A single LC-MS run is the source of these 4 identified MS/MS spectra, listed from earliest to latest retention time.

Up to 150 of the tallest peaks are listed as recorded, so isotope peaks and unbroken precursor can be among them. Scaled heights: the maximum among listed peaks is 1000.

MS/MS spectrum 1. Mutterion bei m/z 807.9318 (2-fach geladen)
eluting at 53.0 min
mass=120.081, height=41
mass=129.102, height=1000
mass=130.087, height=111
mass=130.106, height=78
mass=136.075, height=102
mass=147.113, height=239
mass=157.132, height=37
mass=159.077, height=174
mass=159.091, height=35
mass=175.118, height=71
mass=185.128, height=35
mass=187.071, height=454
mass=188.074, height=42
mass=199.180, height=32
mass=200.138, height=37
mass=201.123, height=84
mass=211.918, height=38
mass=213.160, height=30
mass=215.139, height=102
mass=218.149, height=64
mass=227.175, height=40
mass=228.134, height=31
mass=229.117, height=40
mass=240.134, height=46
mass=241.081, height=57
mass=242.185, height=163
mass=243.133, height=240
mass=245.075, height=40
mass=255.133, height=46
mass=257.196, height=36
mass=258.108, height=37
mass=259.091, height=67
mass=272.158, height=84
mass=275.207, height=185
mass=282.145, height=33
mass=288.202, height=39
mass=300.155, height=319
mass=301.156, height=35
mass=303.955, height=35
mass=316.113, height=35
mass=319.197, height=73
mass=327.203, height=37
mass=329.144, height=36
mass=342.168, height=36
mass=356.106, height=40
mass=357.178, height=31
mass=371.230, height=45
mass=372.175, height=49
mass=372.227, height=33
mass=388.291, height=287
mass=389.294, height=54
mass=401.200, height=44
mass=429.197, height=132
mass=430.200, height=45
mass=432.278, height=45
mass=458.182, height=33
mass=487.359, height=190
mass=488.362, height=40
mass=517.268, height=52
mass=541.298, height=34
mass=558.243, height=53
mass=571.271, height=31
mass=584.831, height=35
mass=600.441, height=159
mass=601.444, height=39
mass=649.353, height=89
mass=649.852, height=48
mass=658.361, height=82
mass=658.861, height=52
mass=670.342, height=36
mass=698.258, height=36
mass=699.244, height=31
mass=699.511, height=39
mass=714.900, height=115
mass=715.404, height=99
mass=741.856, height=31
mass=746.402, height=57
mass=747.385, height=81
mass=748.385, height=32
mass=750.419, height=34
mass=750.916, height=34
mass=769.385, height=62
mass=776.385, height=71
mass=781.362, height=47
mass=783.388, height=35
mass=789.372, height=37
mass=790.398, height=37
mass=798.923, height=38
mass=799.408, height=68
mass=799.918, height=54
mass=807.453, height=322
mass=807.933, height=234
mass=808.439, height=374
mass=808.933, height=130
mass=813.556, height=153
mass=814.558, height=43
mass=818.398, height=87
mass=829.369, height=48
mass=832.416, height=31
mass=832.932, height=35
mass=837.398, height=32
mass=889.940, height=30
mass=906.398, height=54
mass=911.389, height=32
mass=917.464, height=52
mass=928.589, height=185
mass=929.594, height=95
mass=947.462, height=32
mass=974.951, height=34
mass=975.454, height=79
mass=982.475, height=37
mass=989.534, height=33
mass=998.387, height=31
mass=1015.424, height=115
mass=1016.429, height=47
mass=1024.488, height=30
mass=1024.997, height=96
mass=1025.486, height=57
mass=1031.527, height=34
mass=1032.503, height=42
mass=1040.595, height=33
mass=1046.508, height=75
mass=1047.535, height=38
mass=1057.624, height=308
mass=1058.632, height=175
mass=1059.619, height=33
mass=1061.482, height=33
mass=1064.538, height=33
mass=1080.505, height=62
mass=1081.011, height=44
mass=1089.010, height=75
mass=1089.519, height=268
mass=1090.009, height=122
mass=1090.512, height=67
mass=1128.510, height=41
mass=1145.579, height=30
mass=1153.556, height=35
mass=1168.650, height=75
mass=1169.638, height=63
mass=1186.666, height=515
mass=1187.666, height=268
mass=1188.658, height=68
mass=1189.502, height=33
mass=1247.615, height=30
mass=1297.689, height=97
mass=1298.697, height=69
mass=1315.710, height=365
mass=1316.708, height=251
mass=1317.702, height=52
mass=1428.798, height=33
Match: ADLEEVVKVC[Carbamidomethyl]PSLR
ID confidence: probable, 90%
Could also be: none found
Backbone bonds with an ion: 6 of 13; Taxon: Mus musculus
Ions assigned:
- y1 +R, 175.12
- y2 +L, 288.20
- y9, 1057.62
- y10 +E, 1186.67
- y11 +E, 1315.71
- y11++, 658.36
- y12 +L, 1428.80
- y12++, 714.90
- b2 +AD, 187.07
- b3 +L, 300.16
- b4 +E, 429.20
- b5 +E, 558.24
- y9-NH3, 1040.60
- y10-H2O, 1168.65
- y10-NH3, 1169.64
- y10-H2O++, 584.83
- y11-H2O, 1297.69
- y11-H2O++, 649.35
- b3-H2O, 282.15
- a2, 159.08
- a3, 272.16
- precursor-H2O++, 798.92
- precursor-NH3++, 799.41
- precursor++, 807.93
- int(LEE), 372.18
- b2 isotope, 188.07
- b3 isotope, 301.16
- b4 isotope, 430.20
- y11-H2O++ isotope, 649.85
- y11++ isotope, 658.86
- y12++ isotope, 715.40
- precursor++ isotope, 808.44
- y9 isotope, 1058.63
- y10 isotope, 1187.67
- y11-H2O isotope, 1298.70
- y11 isotope, 1316.71
- y11 2nd isotope, 1317.70

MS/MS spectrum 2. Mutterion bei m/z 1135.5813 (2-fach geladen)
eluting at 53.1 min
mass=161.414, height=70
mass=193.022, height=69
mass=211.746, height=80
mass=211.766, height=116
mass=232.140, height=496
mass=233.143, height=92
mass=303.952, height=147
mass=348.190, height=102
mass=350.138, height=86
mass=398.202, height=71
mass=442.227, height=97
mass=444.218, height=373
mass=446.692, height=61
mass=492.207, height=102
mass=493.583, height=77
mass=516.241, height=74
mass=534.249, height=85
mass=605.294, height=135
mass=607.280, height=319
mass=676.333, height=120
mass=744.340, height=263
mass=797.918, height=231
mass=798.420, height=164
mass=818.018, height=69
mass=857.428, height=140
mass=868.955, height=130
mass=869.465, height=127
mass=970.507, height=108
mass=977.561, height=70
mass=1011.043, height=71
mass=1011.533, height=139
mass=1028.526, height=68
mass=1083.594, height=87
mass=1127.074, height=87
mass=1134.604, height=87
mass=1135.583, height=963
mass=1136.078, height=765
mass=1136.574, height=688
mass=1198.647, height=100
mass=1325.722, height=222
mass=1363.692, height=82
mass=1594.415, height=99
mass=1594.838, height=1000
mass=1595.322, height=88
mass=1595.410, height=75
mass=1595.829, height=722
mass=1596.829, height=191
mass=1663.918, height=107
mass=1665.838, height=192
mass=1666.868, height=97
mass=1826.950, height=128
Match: ALYADAAPGDKNLLLHYPDGR
ID confidence: confident, 99%
Could also be: none found
Backbone bonds with an ion: 12 of 20; Taxon: Mus musculus
Ions assigned:
- y2 +GR, 232.14
- y4 +PD, 444.22
- y5 +Y, 607.28
- y6 +H, 744.34
- y7 +L, 857.43
- y8 +L, 970.51
- y9 +L, 1083.59
- y11 +KN, 1325.72
- y14 +PGD, 1594.84
- y14++, 797.92
- y15 +A, 1665.84
- y16++ +A, 868.96
- b3 +ALY, 348.19
- b5 +AD, 534.25
- b6 +A, 605.29
- b7 +A, 676.33
- b17, 1826.95
- b5-H2O, 516.24
- precursor-NH3++, 1127.07
- precursor++, 1135.58
- int(PGDK), 398.20
- y2 isotope, 233.14
- y14++ isotope, 798.42
- precursor++ isotope, 1136.08
- precursor++ 2nd isotope, 1136.57
- y14 isotope, 1595.83
- y14 2nd isotope, 1596.83

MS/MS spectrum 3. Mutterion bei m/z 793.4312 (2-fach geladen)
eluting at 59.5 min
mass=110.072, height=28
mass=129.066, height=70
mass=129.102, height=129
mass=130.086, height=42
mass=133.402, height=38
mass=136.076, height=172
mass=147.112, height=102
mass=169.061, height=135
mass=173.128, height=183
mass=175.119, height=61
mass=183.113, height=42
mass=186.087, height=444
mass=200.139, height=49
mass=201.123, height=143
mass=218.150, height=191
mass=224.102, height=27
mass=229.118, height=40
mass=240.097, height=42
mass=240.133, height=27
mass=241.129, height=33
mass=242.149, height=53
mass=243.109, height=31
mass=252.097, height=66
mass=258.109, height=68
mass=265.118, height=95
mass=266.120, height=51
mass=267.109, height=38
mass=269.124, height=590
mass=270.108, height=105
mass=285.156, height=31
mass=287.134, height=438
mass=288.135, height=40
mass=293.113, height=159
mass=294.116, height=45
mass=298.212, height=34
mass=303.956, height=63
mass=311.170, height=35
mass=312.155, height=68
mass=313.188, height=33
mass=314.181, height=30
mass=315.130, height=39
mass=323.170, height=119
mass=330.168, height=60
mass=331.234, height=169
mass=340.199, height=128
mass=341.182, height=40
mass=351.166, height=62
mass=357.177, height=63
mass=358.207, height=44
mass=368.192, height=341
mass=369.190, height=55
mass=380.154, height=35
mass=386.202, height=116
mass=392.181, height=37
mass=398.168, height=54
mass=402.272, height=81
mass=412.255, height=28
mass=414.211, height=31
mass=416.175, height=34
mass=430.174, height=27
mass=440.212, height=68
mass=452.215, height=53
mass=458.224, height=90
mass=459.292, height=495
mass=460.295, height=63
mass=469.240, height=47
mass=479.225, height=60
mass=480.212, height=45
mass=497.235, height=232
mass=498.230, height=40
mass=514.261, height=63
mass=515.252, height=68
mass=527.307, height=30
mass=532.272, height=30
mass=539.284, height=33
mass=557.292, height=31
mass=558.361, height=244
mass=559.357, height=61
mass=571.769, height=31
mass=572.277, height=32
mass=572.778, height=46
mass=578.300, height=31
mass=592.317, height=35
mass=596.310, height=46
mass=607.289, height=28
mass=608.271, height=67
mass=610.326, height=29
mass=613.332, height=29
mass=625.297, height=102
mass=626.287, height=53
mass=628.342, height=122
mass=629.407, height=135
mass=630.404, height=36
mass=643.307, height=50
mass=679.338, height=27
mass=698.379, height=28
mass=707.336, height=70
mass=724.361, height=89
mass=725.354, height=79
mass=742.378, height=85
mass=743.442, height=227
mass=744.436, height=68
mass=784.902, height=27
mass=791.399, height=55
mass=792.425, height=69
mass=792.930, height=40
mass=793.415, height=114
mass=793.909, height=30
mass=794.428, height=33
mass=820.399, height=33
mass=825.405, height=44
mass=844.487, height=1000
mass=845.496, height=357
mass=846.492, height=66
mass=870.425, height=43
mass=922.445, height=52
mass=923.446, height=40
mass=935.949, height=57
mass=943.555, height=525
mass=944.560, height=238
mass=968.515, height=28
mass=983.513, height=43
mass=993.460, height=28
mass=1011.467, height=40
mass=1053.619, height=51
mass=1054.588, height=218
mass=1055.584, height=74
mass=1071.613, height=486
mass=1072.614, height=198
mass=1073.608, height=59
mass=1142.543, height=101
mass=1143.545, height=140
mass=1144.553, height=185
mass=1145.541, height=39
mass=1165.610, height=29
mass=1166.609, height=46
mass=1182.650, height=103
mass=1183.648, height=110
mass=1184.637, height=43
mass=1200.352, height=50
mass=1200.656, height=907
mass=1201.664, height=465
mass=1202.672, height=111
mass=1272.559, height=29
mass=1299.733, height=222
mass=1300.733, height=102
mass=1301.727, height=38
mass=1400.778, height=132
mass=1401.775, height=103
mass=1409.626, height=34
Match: GQTVEQVTNAVGALAK
ID confidence: confident, 99%
Could also be: none found
Backbone bonds with an ion: 14 of 15; Taxon: Mus musculus
Ions assigned:
- y1 +K, 147.11
- y2 +A, 218.15
- y3 +L, 331.23
- y4 +A, 402.27
- y5 +G, 459.29
- y6 +V, 558.36
- y7 +A, 629.41
- y8 +N, 743.44
- y9 +T, 844.49
- y10 +V, 943.56
- y11 +Q, 1071.61
- y12 +E, 1200.66
- y13 +V, 1299.73
- y14 +T, 1400.78
- b2 +GQ, 186.09
- b3 +T, 287.13
- b4 +V, 386.20
- b5 +E, 515.25
- b6 +Q, 643.31
- b7 +V, 742.38
- y1-H2O, 129.10
- y1-NH3, 130.09
- y2-H2O, 200.14
- y2-NH3, 201.12
- y11-NH3, 1054.59
- y11-H2O++, 527.31
- y12-H2O, 1182.65
- y12-NH3++, 592.32
- b2-NH3, 169.06
- b3-H2O, 269.12
- b3-NH3, 270.11
- b4-H2O, 368.19
- b5-H2O, 497.24
- b6-H2O, 625.30
- b7-H2O, 724.36
- b7-NH3, 725.35
- b8-H2O, 825.41
- b10-NH3, 1011.47
- a4, 358.21
- int(GA), 129.07
- int(VE), 229.12
- int(EQ-H2O), 240.10
- int(GAL), 242.15
- int(EQ), 258.11
- int(NAV), 285.16
- int(TVE-H2O), 312.16
- int(GALA), 313.19
- int(TVE), 330.17
- int(VEQ), 357.18
- int(QTVE), 458.22
- b3 isotope, 288.14
- y5 isotope, 460.30
- y7 isotope, 630.40
- y9 isotope, 845.50
- y9 2nd isotope, 846.49
- y10 isotope, 944.56
- y11-NH3 isotope, 1055.58
- y11 isotope, 1072.61
- y12-H2O isotope, 1183.65
- y12 isotope, 1201.66
- y12 2nd isotope, 1202.67
- y13 isotope, 1300.73
- y13 2nd isotope, 1301.73
- y14 isotope, 1401.78

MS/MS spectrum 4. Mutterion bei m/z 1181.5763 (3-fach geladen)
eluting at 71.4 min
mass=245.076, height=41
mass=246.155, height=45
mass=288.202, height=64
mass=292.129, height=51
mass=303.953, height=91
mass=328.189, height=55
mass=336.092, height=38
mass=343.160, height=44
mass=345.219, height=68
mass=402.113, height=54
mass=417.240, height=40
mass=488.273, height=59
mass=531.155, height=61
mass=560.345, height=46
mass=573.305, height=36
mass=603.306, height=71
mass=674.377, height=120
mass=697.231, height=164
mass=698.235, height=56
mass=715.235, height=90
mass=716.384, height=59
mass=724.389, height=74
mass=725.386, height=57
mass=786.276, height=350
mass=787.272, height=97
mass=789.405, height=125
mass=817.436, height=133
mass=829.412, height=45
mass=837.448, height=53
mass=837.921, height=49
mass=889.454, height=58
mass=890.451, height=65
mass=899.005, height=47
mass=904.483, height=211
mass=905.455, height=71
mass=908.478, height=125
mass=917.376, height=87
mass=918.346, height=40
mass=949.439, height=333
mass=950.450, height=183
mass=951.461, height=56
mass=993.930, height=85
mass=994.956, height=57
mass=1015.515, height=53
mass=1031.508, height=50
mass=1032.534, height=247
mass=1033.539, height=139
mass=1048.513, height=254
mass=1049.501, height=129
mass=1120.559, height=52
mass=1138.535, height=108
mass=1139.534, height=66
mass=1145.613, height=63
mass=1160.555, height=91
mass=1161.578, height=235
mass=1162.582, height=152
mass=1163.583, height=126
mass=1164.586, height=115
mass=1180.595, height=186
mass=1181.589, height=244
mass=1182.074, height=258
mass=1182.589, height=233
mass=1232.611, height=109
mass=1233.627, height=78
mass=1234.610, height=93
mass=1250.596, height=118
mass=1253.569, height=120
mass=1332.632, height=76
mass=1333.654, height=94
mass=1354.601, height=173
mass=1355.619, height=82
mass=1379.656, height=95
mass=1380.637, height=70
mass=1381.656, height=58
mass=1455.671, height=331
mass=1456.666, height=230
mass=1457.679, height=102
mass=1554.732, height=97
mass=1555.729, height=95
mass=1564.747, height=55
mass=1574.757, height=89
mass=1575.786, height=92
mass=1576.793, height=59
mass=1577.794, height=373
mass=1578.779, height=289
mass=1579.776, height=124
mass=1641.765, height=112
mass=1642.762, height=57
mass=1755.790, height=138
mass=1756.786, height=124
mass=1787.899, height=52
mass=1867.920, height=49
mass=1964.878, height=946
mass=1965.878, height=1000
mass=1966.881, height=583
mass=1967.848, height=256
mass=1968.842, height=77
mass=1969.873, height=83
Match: KYTFESDKGLYQLTINSVTTDDDAEYTVVAR
ID confidence: probable, 90%
Could also be: none found
Backbone bonds with an ion: 14 of 30; Taxon: Mus musculus
Ions assigned:
- y2 +AR, 246.16
- y3 +V, 345.22
- y7, 837.45
- y8 +A, 908.48
- y10 +DD, 1138.54
- y11 +D, 1253.57
- y12 +T, 1354.60
- y13 +T, 1455.67
- y14 +V, 1554.73
- y15 +S, 1641.77
- y16 +N, 1755.79
- y28++, 1575.79
- b11, 1332.63
- b14++ +QLT, 837.92
- b15 +I, 1787.90
- b14-NH3++, 829.41
- y10 isotope, 1139.53
- y13 isotope, 1456.67
- y13 2nd isotope, 1457.68
- y14 isotope, 1555.73
- y15 isotope, 1642.76
- y16 isotope, 1756.79

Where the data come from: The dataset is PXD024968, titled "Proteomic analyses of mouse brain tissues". organism=Mus musculus. Proteolysis was carried out with trypsin. The measurements used Q Exactive HF as the mass spectrometer and HCD for fragmentation.